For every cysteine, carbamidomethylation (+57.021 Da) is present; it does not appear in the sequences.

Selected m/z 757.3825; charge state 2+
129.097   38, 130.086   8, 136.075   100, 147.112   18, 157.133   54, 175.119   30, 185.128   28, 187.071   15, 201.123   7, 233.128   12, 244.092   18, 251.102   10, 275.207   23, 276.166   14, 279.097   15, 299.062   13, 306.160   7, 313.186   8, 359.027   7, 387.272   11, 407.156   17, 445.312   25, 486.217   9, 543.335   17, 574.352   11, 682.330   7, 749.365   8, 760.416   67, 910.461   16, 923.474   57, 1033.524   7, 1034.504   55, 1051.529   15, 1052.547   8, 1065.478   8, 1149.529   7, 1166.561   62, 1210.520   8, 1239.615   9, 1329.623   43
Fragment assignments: 147.112 is y1 +K, 275.207 is y2 +K, 445.312 is y4 +GL, 574.352 is y5 +E, 760.416 is y7 +GE, 923.474 is y8 +Y, 1051.529 is y9 +Q, 1166.561 is y10 +D, 1329.623 is y11 +Y, 185.128 is b2 +AL, 130.086 is y1-NH3, 1033.524 is y9-H2O, 1034.504 is y9-NH3, 1149.529 is y10-NH3, 157.133 is a2, 187.071 is int(GE), 244.092 is int(DQ), 251.102 is int(YD-CO), 279.097 is int(YD), 407.156 is int(YDQ), 136.075 is Y immonium
Suggested sequence: ALYDQYGEEGLKK (99%)
Modified residues: none | Mass error: +2.9 ppm | Protein match: J domain-containing protein (g.23900, A0A1B6F5N3) | Neutral mass: 1512.750 Da

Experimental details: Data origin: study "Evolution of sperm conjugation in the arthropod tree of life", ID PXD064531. The protease used was trypsin. Spectra were acquired on Orbitrap Fusion Lumos.